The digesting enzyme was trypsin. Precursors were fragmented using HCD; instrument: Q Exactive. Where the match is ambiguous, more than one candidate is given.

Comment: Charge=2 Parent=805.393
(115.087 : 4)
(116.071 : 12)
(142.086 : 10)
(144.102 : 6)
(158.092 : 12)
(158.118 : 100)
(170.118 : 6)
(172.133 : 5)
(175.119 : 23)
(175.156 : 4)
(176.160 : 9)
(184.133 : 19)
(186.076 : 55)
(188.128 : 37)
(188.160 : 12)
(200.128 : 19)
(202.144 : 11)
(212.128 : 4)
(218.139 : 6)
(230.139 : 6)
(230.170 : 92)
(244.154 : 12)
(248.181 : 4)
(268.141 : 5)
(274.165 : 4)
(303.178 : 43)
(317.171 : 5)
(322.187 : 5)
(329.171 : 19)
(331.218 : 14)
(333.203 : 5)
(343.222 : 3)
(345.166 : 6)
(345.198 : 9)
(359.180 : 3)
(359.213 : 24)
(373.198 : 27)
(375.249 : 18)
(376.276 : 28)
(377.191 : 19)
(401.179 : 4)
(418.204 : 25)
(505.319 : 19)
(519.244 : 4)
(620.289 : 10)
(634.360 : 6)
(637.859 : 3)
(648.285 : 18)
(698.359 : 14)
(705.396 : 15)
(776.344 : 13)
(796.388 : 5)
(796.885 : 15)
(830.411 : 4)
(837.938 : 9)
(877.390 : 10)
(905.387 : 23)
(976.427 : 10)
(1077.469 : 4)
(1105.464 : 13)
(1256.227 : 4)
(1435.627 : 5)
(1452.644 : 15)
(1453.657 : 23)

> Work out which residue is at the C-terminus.
It is lysine (K).

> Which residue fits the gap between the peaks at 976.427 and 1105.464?
It works out to 129.037, which fits glutamate (E) (residue mass 129.043).

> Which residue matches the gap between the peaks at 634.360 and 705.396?
The residue matching the gap of 71.036 is alanine (A), residue mass 71.037.

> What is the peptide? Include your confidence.
(tmt)-EC(cam)EQEAEEK(tmt) 99%

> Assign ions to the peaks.
cleaved tag 230.170
y1 376.276
b1 359.213
b5 905.387
y2 505.319
b3 648.285
y4 705.396
precursor-NH3 2+ 796.885
a1 331.218
b4 776.344
b7 1105.464
b6 976.427
a3 620.289
a5 877.390
y3 634.360
precursor-H2O 2+ 796.388
b2 519.244
a7 1077.469